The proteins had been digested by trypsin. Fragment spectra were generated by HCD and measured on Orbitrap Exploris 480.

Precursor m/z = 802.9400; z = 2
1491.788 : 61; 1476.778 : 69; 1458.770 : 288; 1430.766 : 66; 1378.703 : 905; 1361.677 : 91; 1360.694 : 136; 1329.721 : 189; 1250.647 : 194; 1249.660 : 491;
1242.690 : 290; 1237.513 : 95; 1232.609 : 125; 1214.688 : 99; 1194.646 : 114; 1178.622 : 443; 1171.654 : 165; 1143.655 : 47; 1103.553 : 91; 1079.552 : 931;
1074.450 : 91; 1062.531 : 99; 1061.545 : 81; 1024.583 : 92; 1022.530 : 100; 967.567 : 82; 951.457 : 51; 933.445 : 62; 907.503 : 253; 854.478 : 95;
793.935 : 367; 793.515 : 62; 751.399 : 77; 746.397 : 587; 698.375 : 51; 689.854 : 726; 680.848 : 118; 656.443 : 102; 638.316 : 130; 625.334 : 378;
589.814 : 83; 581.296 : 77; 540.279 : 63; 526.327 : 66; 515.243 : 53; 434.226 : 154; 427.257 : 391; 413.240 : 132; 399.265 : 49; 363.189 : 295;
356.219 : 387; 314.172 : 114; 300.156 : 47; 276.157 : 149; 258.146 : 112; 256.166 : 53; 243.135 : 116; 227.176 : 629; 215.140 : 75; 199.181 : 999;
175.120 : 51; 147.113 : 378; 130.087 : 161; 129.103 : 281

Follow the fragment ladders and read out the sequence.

The 2+ precursor at m/z 802.9400 corresponds to a neutral mass of 1603.865 Da.

y ladder as read from the C-terminus, with water plus a proton (19.018) as the base:
y1 147.113: +128.095 = K
y2 276.157: +129.044 = E
y3 363.189: +87.032 = S
y4 434.226: +71.037 = A
y5 581.296: +147.070 = F
y6 638.316: +57.020 = G
y7 751.399: +113.083 = L/I
y8 907.503: +156.104 = R
y9 1022.530: +115.027 = D
y10 1079.552: +57.022 = G
y11 1178.622: +99.070 = V
y12 1249.660: +71.038 = A
y13 1378.703: +129.043 = E
y14 1491.788: +113.085 = L/I
What is left from the last y ion to MH+: 113.08 = L/I

The b ladder begins at 1.007 (a proton) and is read from the N-terminus:
b2 227.176: +226.169 = possibly L/I + L/I
b3 356.219: +129.043 = E
b4 427.257: +71.038 = A
b5 526.327: +99.070 = V
b7 698.375: +172.048 = maybe D + G; order not shown
b8 854.478: +156.103 = R
b9 967.567: +113.089 = L/I
b10 1024.583: +57.016 = G
b11 1171.654: +147.071 = F
b12 1242.690: +71.036 = A
b13 1329.721: +87.031 = S
b14 1458.770: +129.049 = E
MH+ minus water minus the last b ion: 128.09 = K

The peptide matched here is IIEAVGDRLGFASEK; its mass is calculated as 1603.857 Da. The masses do not tell L from I, so that choice is not read from the ladders.

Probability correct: 99%
Marked peaks:
129.10 → y1-18
130.09 → y1-17
147.11 → y1
199.18 → a2
215.14 → internal IE-28
227.18 → b2
243.14 → internal IE
258.15 → y2-18
276.16 → y2
300.16 → internal EAV
314.17 → internal IEA
356.22 → b3
363.19 → y3
399.27 → a4
413.24 → internal IEAV
427.26 → b4
434.23 → y4
526.33 → b5
540.28 → y10^2+
581.30 → y5
589.81 → y11^2+
625.33 → y12^2+
638.32 → y6
680.85 → y13-18^2+
689.85 → y13^2+
698.38 → b7
746.40 → y14^2+
751.40 → y7
793.94 → prec-18^2+
854.48 → b8
907.50 → y8
967.57 → b9
1022.53 → y9
1024.58 → b10
1061.55 → y10-18
1062.53 → y10-17
1079.55 → y10
1143.66 → a11
1171.65 → b11
1178.62 → y11
1214.69 → a12
1242.69 → b12
1249.66 → y12
1329.72 → b13
1360.69 → y13-18
1361.68 → y13-17
1378.70 → y13
1430.77 → a14
1458.77 → b14
1491.79 → y14